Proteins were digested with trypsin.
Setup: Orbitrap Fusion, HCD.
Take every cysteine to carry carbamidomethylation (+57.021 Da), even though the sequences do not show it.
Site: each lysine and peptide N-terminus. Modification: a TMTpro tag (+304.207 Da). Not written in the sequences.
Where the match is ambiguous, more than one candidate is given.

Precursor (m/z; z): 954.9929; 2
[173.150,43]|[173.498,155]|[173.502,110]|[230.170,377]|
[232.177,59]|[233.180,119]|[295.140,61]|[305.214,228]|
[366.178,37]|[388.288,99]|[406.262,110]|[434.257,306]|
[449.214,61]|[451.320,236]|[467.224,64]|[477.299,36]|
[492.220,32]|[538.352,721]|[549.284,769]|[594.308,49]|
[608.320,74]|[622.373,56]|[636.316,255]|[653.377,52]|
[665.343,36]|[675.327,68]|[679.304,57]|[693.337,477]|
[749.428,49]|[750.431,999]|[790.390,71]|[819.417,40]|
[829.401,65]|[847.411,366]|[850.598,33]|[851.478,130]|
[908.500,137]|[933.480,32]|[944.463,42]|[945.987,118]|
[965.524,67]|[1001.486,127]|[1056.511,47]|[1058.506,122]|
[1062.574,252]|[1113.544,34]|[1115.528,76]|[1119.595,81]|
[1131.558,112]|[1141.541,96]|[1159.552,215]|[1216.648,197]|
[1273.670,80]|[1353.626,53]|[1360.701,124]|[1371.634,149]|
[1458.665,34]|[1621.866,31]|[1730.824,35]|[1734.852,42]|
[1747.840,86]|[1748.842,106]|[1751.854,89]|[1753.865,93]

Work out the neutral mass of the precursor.
1907.971 Da. Working: subtract the proton mass 1.00728 from the m/z, then multiply by 2.

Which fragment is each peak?
whole tag (305.214); int PGPGG (366.178); a1 (406.262); b1 (434.257); y1 (451.320); int PGPGGT (467.224); y2 (538.352); b2 (549.284); a3 (608.320); b3 (636.316); y3 (653.377); a4 (665.343); b4-H2O (675.327); b4 (693.337); y4 (750.431); b5 (790.390); a6 (819.417); b6-H2O (829.401); b6 (847.411); y5 (851.478); y6 (908.500); b7 (944.463); p-H2O++ (945.987); y7 (965.524); b8 (1001.486); b9 (1058.506); y8 (1062.574); y9 (1119.595); a10 (1131.558); b10-H2O (1141.541); b10 (1159.552); y10 (1216.648); y11 (1273.670); b12-H2O (1353.626); y12 (1360.701); b12 (1371.634); b13 (1458.665)

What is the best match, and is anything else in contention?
{"EDSGPGPGGTPDSK": 0.99}